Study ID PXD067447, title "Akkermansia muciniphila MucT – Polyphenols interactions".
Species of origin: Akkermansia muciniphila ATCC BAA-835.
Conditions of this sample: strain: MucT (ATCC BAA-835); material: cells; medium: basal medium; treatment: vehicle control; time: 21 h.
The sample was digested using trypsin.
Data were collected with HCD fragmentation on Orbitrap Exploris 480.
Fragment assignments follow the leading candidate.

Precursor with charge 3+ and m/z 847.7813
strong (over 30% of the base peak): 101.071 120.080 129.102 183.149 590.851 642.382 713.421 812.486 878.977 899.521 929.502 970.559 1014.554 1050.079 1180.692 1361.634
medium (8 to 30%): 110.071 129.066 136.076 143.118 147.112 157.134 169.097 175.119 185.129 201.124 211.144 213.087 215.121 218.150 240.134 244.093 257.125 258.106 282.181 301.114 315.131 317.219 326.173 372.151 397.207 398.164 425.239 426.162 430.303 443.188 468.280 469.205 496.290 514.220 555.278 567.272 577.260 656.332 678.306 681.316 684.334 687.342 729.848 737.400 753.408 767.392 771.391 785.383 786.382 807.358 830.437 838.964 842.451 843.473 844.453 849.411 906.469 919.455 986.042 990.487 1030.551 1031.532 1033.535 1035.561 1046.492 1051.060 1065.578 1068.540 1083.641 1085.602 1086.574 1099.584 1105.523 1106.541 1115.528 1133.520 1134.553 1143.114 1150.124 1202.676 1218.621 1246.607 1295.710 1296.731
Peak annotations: none made
Assignment: not identified
Neutral mass: 2540.322 Da